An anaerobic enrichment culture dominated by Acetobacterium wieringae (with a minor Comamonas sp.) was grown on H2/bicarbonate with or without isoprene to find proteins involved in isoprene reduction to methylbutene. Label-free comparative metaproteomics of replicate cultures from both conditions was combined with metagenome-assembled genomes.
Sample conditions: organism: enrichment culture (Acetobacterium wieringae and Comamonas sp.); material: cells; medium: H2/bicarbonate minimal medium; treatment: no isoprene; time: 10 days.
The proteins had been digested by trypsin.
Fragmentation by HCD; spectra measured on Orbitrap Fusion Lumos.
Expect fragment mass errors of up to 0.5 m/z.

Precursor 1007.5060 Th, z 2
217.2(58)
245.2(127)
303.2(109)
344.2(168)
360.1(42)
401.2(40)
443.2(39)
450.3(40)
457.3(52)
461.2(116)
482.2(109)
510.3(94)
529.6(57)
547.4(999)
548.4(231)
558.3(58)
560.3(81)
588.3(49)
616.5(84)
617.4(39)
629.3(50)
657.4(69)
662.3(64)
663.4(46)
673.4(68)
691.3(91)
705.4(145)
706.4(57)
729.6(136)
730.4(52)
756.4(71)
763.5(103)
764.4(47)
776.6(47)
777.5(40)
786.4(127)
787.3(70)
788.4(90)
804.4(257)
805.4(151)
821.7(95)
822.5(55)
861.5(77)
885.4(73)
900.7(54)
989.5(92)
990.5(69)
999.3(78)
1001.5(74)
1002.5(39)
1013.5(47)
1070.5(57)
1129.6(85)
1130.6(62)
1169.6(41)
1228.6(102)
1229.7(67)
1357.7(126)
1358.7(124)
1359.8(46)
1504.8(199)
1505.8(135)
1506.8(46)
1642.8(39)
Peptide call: VDSAHFEVQNVGDNIITR
ID confidence: high, 99%
Calculated mass: 2012.9916 Da | Precursor mass error: +2.9 ppm | Backbone bonds with an ion: 9 of 17 | Observed mass: 2012.997 Da
Interpreted peaks: 482.2: a5; 510.3: b5; 616.5: y5; 617.4: y5 iso1; 629.3: a6; 657.4: b6; 786.4: b7; 787.3: b7 iso1; 788.4: y7; 821.7: y14++; 885.4: b8; 900.7: y16++; 1001.5: y9; 1002.5: y9 iso1; 1013.5: b9; 1129.6: y10; 1130.6: y10 iso1; 1228.6: y11; 1229.7: y11 iso1; 1357.7: y12; 1358.7: y12 iso1; 1504.8: y13; 1505.8: y13 iso1